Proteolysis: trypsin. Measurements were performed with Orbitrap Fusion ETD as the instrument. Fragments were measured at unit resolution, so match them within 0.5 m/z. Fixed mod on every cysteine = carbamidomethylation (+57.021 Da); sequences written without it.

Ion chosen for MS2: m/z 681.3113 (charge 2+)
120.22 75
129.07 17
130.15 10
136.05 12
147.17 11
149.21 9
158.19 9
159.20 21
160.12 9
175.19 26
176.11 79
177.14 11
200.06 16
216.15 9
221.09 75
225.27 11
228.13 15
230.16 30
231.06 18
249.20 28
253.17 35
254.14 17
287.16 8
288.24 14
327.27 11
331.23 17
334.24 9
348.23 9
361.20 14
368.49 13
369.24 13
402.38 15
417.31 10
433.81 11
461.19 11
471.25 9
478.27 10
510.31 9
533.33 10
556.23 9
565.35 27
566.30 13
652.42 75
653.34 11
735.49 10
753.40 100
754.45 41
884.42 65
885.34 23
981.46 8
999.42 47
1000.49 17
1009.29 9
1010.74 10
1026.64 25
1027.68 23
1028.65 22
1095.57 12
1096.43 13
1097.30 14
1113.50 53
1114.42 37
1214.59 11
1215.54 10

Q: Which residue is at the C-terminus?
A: R (arginine).

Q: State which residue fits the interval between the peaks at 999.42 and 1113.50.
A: The two peaks differ by 114.08; this matches asparagine (N), residue mass 114.04.

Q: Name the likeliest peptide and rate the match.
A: FTNDMTSYNLR
Chance of being right: 0.99

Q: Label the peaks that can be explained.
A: 136.05 [Y immonium]; 175.19 [y(1)]; 221.09 [a(2)]; 249.20 [b(2)]; 288.24 [y(2)]; 402.38 [y(3)]; 461.19 [b(4)-NH3]; 478.27 [b(4)]; 565.35 [y(4)]; 566.30 [y(4) M+1]; 652.42 [y(5)]; 653.34 [y(5) M+1]; 753.40 [y(6)]; 754.45 [y(6) M+1]; 884.42 [y(7)]; 885.34 [y(7) M+1]; 981.46 [y(8)-H2O]; 999.42 [y(8)]; 1000.49 [y(8) M+1]; 1113.50 [y(9)]; 1114.42 [y(9) M+1]; 1214.59 [y(10)]; 1215.54 [y(10) M+1]

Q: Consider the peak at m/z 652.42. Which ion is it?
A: Peak m/z 652.42 -> y(5): the last 5 residues (SYNLR), charge 1+.